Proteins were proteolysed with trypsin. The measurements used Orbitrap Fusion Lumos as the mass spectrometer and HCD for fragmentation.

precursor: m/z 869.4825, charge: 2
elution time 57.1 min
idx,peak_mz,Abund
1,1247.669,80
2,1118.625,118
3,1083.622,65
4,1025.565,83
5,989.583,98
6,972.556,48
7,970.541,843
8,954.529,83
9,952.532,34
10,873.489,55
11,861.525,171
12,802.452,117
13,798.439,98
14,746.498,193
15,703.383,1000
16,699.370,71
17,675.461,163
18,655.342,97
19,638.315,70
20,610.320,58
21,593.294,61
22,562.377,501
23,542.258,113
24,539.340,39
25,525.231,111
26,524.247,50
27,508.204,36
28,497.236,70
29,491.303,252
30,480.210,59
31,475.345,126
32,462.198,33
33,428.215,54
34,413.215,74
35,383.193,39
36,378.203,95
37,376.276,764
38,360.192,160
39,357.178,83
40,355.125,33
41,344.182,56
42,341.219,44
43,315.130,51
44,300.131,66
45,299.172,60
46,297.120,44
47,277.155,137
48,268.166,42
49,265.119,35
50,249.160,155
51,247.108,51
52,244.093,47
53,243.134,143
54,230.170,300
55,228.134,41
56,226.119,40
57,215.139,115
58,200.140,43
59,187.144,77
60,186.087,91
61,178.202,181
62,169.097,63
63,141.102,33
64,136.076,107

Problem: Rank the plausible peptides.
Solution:
1. IENANLIPAVPDDK[TMT6plex]: 99%

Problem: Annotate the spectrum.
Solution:
141.102	int(PA-28)
169.097	int(PA)
186.087	int(NA)
200.140	int(NL-28)
215.139	a2
228.134	int(NL)
230.170	intact tag
243.134	b2
244.093	int(EN)
268.166	int(PAV)
297.120	int(ENA-18)
299.172	int(ANL)
300.131	int(NAN)
315.130	int(ENA)
341.219	int(NLI)
357.178	b3
376.276	y1
383.193	int(AVPD)
413.215	int(NANL)
428.215	b4
491.303	y2
524.247	b5-18
525.231	b5-17
542.258	b5
638.315	b6-17
655.342	b6
703.383	y4
802.452	y5
873.489	y6
952.532	y7-18
970.541	y7
1083.622	y8
1247.669	b12

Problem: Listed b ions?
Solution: b2, b3, b4, b5, b6 and b12.

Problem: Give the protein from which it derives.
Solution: Thrombospondin-1 (Thbs1, P35441), residues 61 to 74.

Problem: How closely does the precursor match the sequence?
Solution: The expected m/z is 869.4829, making the error -0.4 ppm.